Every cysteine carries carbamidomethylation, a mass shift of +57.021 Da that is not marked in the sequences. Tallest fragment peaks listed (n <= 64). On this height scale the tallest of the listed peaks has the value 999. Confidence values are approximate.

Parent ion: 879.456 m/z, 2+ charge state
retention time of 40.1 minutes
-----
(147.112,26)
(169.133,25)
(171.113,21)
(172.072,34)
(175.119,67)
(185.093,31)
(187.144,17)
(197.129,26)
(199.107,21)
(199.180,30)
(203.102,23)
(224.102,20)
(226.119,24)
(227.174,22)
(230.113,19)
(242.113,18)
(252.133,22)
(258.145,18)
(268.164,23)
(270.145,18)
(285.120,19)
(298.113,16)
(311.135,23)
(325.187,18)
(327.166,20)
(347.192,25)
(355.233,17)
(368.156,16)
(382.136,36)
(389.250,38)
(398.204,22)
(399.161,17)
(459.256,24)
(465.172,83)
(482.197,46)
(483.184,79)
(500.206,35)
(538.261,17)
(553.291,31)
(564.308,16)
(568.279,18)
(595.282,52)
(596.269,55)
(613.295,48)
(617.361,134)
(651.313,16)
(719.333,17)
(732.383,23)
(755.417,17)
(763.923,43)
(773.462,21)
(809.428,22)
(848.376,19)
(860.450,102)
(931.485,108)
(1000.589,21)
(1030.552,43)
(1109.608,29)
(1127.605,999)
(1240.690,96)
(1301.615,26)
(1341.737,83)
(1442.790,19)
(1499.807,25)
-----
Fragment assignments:
- y1 +R, 175.119
- y3 +TL, 389.250
- y5 +VE, 617.361
- y6 +D, 732.383
- y8 +GA, 860.450
- y9 +A, 931.485
- y10 +V, 1030.552
- y11 +P, 1127.605
- y11^2, 564.308
- y12 +L, 1240.690
- y13 +T, 1341.737
- y14 +T, 1442.790
- y15 +G, 1499.807
- b2 +NG, 172.072
- b4-H2O, 298.113
- b5-H2O, 399.161
- b6-H2O, 500.206
- b7-H2O, 613.295
- internal PV-CO, 169.133
- internal VA, 171.113
- internal TT-H2O, 185.093
- internal PV, 197.129
- internal TT, 203.102
- internal PVA, 268.164
- internal PVAG, 325.187
Candidate: NGSGTTLPVAGADVETLR - almost certain, 99%
Chemical formula: C73H124N22O28
Observed mass: 1756.897 Da
Stretches of unproven order: N1-G2, G11-A12, V14-E15, T16-L17

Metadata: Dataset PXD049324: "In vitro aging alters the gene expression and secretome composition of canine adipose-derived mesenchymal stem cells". Biological source: Canis lupus familiaris. Experimental condition: strain: adipose-derived mesenchymal stem cells; material: secretome (conditioned culture medium); health: healthy donor; medium: serum-free DMEM low glucose, 48 h; extract: TCA/deoxycholate protein precipitation, trypsin digest. Digestion was done with trypsin. Source instrument: Q Exactive Plus.